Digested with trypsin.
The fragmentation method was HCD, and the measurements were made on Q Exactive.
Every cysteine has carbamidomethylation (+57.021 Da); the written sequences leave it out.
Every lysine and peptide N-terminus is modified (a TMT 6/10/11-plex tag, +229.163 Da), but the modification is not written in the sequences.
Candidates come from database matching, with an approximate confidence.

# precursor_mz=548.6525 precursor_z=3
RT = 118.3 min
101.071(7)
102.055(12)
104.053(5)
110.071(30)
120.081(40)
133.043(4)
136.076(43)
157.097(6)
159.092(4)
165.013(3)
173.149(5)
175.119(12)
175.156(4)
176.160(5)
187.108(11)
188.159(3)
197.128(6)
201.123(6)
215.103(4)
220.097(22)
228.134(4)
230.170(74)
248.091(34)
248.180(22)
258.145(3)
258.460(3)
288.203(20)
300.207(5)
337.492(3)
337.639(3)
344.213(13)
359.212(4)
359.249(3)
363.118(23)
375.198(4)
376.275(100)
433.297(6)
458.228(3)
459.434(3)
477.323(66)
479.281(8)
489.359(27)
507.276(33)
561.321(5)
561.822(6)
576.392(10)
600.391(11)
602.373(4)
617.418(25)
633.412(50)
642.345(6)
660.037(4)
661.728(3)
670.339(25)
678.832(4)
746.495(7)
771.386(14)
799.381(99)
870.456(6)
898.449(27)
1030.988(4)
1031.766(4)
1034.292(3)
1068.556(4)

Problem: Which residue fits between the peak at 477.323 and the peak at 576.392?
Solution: Taking the difference yields 99.069, in agreement with valine (V), residue mass 99.068.

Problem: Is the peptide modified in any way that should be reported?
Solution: No, none.

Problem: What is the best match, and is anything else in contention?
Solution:
- NYYEVLGVTK - 0.99

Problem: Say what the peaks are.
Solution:
102.055,imm(E)
136.076,imm(Y)
157.097,GV internal
201.123,VT internal
230.170,intact tag
258.145,GVT internal
344.213,b1
359.249,y1-NH3
376.275,y1
477.323,y2
479.281,a2
507.276,b2
576.392,y3
633.412,y4
642.345,a3
670.339,b3
746.495,y5
771.386,a4
799.381,b4
870.456,a5
898.449,b5
1068.556,b7

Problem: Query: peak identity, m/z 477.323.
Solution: The peak at m/z 477.323 is assigned to y2, which represents the last 2 residues (TK), charge 1+.

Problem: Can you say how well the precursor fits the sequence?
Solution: We calculate m/z 548.6518, so the error is +1.3 ppm.

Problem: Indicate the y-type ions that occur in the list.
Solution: y1, y2, y3, y4 and y5.

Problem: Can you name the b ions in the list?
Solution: b1, b2, b3, b4, b5 and b7.